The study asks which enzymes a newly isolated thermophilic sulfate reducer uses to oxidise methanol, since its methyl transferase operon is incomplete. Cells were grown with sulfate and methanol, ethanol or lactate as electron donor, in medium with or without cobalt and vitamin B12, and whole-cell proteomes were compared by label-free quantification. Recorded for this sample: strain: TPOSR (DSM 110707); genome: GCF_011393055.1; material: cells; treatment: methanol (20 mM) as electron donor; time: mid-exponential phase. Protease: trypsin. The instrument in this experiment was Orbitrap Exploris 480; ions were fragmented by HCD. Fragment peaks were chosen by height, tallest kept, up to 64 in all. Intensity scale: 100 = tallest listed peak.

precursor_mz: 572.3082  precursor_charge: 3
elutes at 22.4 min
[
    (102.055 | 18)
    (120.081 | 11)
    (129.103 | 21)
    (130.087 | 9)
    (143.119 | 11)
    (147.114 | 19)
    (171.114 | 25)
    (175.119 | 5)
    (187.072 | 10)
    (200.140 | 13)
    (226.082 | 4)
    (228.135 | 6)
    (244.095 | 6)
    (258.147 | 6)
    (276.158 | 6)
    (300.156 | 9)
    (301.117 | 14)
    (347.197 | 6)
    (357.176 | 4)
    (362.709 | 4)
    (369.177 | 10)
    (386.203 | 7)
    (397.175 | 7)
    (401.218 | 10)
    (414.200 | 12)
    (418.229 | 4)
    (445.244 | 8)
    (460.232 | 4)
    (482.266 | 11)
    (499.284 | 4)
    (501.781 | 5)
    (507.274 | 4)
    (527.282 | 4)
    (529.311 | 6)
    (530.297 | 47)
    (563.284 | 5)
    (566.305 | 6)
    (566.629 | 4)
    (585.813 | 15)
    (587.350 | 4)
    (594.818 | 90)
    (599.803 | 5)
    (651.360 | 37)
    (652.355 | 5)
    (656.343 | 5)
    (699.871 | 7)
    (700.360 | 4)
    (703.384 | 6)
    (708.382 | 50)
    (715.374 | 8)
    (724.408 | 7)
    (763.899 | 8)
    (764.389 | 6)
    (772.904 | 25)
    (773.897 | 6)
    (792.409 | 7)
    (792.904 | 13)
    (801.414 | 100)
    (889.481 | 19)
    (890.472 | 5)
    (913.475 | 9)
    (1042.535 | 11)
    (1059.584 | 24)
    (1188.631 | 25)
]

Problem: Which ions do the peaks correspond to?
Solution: 147.114: y1 +K; 276.158: y2 +E; 347.197: y3 +A; 418.229: y4 +A; 703.384: y6 +RE; 889.481: y8 +SV; 445.244: y8++; 501.781: y9++ +L; 1059.584: y10 +G; 530.297: y10++; 1188.631: y11 +E; 594.818: y11++; 651.360: y12++ +I; 708.382: y13++ +N; 772.904: y14++ +E; 801.414: y15++ +G; 171.114: b2 +LG; 300.156: b3 +E; 414.200: b4 +N; 527.282: b5 +I; 913.475: b9; 129.103: y1-H2O; 130.087: y1-NH3; 258.147: y2-H2O; 585.813: y11-H2O++; 699.871: y13-NH3++; 763.899: y14-H2O++; 764.389: y14-NH3++; 792.409: y15-H2O++; 792.904: y15-NH3++; 397.175: b4-NH3; 143.119: a2; 386.203: a4; 566.305: parent-H2O+++; 566.629: parent-NH3+++; 187.072: int GE; 200.140: int NI-CO; 226.082: int EN-H2O; 228.135: int NI; 244.095: int EN; 301.117: int GEN; 357.176: int ENI; 102.055: imm(E)

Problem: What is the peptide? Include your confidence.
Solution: LGENIEGLSVREAAEK
Certainty: near certain
Close rivals: n/a

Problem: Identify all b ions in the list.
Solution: b2, b3, b4, b5 and b9.

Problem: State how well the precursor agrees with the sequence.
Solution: The mass error is +7.6 ppm, as the calculated m/z is 572.3039.

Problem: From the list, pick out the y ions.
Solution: y1, y2, y3, y4, y6, y8, y9, y10, y11, y12, y13, y14 and y15.

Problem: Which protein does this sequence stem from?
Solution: Iron-containing alcohol dehydrogenase (GFC01_00315, A0A6N7IMC2, Desulfofundulus thermobenzoicus), residues 311 to 326.